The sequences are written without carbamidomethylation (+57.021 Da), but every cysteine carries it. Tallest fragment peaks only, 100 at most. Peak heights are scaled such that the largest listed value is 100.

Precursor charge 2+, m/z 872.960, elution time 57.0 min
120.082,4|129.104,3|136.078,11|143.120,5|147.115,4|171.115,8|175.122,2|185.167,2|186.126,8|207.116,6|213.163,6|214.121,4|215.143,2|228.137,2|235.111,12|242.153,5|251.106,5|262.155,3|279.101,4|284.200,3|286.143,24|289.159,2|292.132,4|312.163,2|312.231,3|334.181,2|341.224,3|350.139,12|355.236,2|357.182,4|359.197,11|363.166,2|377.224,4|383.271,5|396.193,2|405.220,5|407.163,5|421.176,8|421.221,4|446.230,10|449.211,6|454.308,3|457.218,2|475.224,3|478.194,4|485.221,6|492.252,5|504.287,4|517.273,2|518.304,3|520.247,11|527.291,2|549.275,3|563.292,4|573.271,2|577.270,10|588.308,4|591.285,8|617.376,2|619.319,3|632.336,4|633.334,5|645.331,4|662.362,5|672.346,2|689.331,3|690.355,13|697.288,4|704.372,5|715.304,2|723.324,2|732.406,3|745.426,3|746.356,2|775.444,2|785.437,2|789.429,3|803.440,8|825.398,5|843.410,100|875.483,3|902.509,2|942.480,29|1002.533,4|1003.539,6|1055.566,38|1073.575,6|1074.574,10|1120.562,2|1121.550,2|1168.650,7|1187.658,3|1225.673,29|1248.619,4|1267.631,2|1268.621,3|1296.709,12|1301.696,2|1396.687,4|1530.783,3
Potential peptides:
  VADYAGILVPGGWSPDK, probability 99%
Mods: none | Molecular formula: C81H121N19O24 | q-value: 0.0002 | Species: Carnobacterium maltaromaticum | Order taken from the database: V1-A2, G12-W13, P15-D16
Matched peaks:
y1	147.12
y3	359.20
y4	446.23
y6	689.33
y7	746.36
y8	843.41
y9	942.48
y10	1055.57
y11	1168.65
y12	1225.67
y13	1296.71
b2	171.12
b3	286.14
b4	449.21
b5	520.25
b6	577.27
b7	690.36
b8	803.44
b9	902.51
y1-H2O	129.10
y8-H2O	825.40
b7-H2O	672.35
a2	143.12
a5	492.25
a6	549.28
a7	662.36
a8	775.44
LV-CO internal	185.17
YA-CO internal	207.12
LV internal	213.16
YA internal	235.11
AGI internal	242.15
DY-CO internal	251.11
DY internal	279.10
GIL internal	284.20
YAG internal	292.13
ADY internal	350.14
AGIL internal	355.24
GILV internal	383.27
YAGI internal	405.22
DYAG internal	407.16
ADYA internal	421.18
PGGWS internal	485.22
imm. Y	136.08

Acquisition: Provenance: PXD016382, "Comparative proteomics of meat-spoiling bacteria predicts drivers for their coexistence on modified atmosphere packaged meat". Protease: trypsin. The measurements used Q Exactive HF-X as the mass spectrometer and HCD for fragmentation.